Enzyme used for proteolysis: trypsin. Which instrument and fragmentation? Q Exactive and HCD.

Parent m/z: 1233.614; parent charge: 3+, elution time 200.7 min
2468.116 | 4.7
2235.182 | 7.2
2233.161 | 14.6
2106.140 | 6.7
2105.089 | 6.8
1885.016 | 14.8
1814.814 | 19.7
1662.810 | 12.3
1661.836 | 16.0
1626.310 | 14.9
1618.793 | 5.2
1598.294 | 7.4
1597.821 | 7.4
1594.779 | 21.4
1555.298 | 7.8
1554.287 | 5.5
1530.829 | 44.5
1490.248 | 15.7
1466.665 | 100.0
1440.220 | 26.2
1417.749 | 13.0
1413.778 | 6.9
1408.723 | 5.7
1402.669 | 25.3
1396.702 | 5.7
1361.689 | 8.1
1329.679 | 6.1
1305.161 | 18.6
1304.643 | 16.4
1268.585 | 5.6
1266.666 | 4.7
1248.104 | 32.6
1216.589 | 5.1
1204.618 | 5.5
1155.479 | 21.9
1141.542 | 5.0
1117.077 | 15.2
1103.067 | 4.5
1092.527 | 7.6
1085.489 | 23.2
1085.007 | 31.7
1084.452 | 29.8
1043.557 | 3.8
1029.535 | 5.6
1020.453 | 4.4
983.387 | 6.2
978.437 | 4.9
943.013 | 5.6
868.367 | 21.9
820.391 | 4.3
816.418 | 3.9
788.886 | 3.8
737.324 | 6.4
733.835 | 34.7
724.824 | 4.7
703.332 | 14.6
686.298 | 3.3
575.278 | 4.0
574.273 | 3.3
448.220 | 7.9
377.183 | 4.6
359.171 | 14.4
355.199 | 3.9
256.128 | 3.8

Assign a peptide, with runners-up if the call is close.
1. FTQAGSEVSALLGRIPSAVGYQPTLATDMGTM(+15.99)QER (confidence 0.98)

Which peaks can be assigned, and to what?
737.324 y6 | 868.367 y7 | 983.387 y8 | 1084.452 y9 | 1155.479 y10 | 1268.585 y11 | 1466.665 y13 | 733.835 y13^2 | 1814.814 y16 | 1085.007 y20^2 | 1141.542 y21^2 | 1248.104 y23^2 | 1304.643 y24^2 | 1396.702 y26^2 | 1440.220 y27^2 | 1554.287 y29^2 | 1597.821 y30^2 | 1626.310 y31^2 | 1661.836 y32^2 | 377.183 b3 | 448.220 b4 | 820.391 b8 | 978.437 b10 | 1204.618 b12 | 1417.749 b14 | 1530.829 b15 | 1885.016 b19 | 943.013 b19^2 | 2105.089 b21 | 2233.161 b22 | 1117.077 b22^2 | 1402.669 y13-CH4SO | 724.824 y13-H2O^2 | 359.171 b3-H2O | 574.273 b6-H2O | 256.128 int. PSA | 355.199 int. PSAV

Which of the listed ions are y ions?
y6, y7, y8, y9, y10, y11, y13, y16, y20, y21, y23, y24, y26, y27, y29, y30, y31 and y32.

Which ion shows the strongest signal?
m/z 1466.665 is assigned as y13, that is, the last 13 residues (PTLATDMGTMQER), charge 1+.

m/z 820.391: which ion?
Assignment for m/z 820.391: b8, i.e. the first 8 residues (FTQAGSEV), charge 1+.

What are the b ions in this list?
b3, b4, b8, b10, b12, b14, b15, b19, b21 and b22.